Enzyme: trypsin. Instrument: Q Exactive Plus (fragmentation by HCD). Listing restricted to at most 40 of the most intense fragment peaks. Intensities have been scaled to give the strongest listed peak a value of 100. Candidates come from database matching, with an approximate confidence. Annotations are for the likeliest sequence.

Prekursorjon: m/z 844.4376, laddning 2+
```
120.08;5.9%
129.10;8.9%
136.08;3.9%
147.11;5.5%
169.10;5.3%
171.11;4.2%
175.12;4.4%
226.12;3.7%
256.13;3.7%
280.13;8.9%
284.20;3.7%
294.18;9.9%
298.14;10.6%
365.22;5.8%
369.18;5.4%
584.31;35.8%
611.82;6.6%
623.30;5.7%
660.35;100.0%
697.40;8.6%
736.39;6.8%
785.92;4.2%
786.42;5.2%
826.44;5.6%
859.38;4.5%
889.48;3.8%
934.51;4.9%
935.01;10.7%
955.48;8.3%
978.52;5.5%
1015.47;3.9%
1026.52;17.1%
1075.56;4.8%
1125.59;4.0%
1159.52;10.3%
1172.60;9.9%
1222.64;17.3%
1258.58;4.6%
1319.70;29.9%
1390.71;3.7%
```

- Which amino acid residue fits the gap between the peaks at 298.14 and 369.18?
  Difference 71.04, in line with alanine (A) (residue mass 71.04).

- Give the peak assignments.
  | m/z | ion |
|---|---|
| 175.12 | y1+ |
| 584.31 | y6+ |
| 697.40 | y7+ |
| 826.44 | y8+ |
| 955.48 | y9+ |
| 1026.52 | y10+ |
| 1125.59 | y11+ |
| 1222.64 | y12+ |
| 611.82 | y12++ |
| 1319.70 | y13+ |
| 660.35 | y13++ |
| 298.14 | b3+ |
| 369.18 | b4+ |
| 280.13 | b3-H2O+ |
| 169.10 | int PA |
| 171.11 | int VA |
| 226.12 | int GPA |
| 256.13 | int SPA |
| 294.18 | int PPV |
| 365.22 | int APPV |
| 623.30 | int PPVAEE |

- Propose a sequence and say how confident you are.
  (ac)-ASPAPPVAEELPGPASR [99%]